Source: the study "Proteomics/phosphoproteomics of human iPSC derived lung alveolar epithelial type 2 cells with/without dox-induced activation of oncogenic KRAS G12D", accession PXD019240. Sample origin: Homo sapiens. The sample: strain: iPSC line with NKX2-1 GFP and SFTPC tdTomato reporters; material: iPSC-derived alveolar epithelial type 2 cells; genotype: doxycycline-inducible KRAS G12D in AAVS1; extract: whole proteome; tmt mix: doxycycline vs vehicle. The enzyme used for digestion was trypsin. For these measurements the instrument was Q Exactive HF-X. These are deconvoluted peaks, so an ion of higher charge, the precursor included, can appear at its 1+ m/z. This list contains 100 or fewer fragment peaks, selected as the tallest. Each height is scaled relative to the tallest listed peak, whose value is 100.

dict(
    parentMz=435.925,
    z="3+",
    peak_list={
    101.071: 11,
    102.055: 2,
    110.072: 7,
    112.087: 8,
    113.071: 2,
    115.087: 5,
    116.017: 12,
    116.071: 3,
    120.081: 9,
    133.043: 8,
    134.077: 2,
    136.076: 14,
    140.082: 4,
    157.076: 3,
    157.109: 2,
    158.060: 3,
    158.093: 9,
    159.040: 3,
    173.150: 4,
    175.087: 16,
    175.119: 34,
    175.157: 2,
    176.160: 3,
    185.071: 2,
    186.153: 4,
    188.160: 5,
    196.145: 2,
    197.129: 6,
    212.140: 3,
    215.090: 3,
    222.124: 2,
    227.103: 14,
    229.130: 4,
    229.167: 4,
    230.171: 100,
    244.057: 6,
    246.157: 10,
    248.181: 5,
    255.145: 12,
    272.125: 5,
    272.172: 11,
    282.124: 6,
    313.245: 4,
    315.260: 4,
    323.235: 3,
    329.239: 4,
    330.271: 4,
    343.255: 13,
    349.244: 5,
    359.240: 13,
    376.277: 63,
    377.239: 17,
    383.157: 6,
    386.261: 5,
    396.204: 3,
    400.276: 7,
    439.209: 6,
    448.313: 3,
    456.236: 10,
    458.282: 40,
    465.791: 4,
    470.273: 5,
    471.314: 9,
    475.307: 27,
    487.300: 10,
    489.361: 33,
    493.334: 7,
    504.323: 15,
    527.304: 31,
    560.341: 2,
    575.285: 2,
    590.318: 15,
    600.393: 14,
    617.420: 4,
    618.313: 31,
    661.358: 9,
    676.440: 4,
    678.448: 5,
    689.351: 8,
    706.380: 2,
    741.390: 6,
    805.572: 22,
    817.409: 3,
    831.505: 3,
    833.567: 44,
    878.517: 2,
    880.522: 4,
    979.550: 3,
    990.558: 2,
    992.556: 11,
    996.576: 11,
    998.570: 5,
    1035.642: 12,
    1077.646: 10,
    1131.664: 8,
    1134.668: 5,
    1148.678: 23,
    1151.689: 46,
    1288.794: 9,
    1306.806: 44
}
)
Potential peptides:
  (+229.16)-LDC(+57.02)AQLK(+229.16): firm
Molecular formula: C51[13C]8H102N12[15N]2O16S
Calculated mass: 1304.7528 Da
Explained intensity: 33%
Cleavages seen: 6 of 6
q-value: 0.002
Protein match: 2',3'-cyclic-nucleotide 3'-phosphodiesterase (CNP, P09543)
Neutral mass: 1304.753 Da
Stretches of unproven order: none
Annotation: y1 = 376.277, y2 = 489.361, y3 = 617.420, b1 = 343.255, b2 = 458.282, b3 = 618.313, b4 = 689.351, b5 = 817.409, y3-NH3 = 600.393, a1 = 315.260, a3 = 590.318, a4 = 661.358, immonium Q = 101.071, immonium C(cam) = 133.043, cleaved tag = 230.171